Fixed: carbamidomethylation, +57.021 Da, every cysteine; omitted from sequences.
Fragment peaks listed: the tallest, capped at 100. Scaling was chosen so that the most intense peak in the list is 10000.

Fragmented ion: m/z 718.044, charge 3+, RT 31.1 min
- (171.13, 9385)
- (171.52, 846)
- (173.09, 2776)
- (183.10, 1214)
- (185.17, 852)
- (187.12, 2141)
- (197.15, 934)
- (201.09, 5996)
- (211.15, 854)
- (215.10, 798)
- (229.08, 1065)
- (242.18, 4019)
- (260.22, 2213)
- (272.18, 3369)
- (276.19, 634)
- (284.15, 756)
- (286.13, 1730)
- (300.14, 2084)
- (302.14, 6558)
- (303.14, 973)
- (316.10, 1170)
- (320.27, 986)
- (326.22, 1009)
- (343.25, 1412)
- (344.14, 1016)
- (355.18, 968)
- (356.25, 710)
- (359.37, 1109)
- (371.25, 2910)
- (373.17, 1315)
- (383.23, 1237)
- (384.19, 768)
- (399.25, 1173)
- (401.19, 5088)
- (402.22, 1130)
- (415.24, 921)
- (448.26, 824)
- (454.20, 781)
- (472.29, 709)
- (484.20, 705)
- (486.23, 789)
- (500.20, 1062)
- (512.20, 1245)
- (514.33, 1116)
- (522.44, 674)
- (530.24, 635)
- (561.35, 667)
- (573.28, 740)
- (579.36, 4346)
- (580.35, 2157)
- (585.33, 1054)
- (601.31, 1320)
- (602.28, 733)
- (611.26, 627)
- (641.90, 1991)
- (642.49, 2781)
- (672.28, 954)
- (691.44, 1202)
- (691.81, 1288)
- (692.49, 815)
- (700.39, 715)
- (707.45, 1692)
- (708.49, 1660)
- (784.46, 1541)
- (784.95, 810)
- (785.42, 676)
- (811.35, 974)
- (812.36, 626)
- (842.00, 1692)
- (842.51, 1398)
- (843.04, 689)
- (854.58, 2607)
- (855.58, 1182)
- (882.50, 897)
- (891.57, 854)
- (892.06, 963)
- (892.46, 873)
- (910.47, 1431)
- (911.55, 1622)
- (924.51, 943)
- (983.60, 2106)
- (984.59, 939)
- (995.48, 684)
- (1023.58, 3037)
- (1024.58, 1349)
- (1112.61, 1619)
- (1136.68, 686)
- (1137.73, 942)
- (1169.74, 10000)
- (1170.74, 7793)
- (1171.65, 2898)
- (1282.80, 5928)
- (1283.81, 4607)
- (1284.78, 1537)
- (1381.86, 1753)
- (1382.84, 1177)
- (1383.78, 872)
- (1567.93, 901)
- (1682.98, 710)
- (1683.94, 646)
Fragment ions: y10+ (1169.74) | b2+ (171.13) | y10+ isotope (1170.74) | y11+ (1282.80) | y11+ isotope (1283.81) | y5+ (579.36) | b3+ (242.18) | b4+ (371.25) | y7+ (854.58) | y2+ (260.22) | y5+ isotope (580.35) | y8+ or b10+ (983.60) | y11++ (641.90) | y12+ (1381.86) | y6+ (707.45) | y15++ (842.00) | y9+ (1112.61) | y14++ (784.46) | a4+ (343.25) | y12++ (691.81) | y7+ isotope (855.58) | y12+ isotope (1382.84) | y3+ (359.37) | y14+ (1567.93) | y16-H2O++ (882.50) | y16++ (891.57) | y15+ (1682.98) | y4+ (522.44) | y5-H2O+ (561.35) | y15+ isotope (1683.94)
Sequence: VAAEVDGEVLGEEFKGYVLK (almost certain, 99%)
Formula: C98H154N22O32
Calculated monoisotopic mass: 2151.1100 Da
Cleavages seen: 15 of 19
Protein's organism: Chlamydomonas reinhardtii

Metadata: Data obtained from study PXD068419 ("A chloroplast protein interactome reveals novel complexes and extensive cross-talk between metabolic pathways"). The material is from Chlamydomonas reinhardtii. The sample: material: cells; genotype: expressing Venus-3xFLAG-tagged chloroplast protein; treatment: anti-FLAG affinity purification; medium: TP medium, air bubbling, 150 umol photons m-2 s-1 light; extract: FLAG pull-down eluate, in-gel tryptic digest. Peptides were produced with trypsin as the protease. MS instrument: Orbitrap Fusion Lumos. Fragment tolerance: 0.5 m/z.